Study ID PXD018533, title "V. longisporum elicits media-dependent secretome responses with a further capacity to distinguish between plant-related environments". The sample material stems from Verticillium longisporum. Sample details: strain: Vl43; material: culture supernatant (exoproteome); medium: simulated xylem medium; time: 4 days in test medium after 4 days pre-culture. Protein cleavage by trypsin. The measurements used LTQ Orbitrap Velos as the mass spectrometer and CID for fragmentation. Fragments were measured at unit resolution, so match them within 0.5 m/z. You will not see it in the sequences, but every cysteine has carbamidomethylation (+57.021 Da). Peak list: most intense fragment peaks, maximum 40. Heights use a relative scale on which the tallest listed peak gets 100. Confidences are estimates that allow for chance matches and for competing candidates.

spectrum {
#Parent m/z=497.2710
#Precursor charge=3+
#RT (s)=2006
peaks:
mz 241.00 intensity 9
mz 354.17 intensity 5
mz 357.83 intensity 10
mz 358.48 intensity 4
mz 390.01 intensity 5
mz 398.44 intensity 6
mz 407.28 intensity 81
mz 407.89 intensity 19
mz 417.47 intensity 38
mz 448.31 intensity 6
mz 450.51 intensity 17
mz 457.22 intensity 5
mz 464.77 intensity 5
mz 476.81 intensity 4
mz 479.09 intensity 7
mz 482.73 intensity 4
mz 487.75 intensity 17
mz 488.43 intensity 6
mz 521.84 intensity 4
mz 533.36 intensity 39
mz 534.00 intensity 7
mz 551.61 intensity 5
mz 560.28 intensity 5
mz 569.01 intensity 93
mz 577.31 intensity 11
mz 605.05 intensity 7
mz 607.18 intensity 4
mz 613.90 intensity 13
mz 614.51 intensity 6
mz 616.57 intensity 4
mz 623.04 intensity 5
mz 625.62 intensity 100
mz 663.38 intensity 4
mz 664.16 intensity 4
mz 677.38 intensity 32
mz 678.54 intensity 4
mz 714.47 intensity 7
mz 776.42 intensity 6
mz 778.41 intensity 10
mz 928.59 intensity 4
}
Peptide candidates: {"[Formyl]-IVLAHDVHETTVK": "probable"}
Modified residues: formylation on the N-terminus
Elemental formula: C66H108N18O21
Calculated mass: 1488.7936 Da
Matched intensity: 80%
Measured neutral mass: 1488.791 Da
Stretches of unproven order: V12-K13
Identified fragments:
ion	m/z
y11^2	625.62
y10^2	569.01
y7^2 or b4-H2O	407.28
y9^2	533.36
y11^3	417.47
b6	677.38
y12^3	450.51
b11-H2O^2	613.90
y5	577.31
y6^2	357.83
b2	241.00
y6	714.47
b7	776.42
y4	448.31
b11^2	623.04
y8^2	464.77
b3	354.17
b8^2	457.22
b12-H2O^2	663.38
y8	928.59
b6 M+1	678.54
b9^2	521.84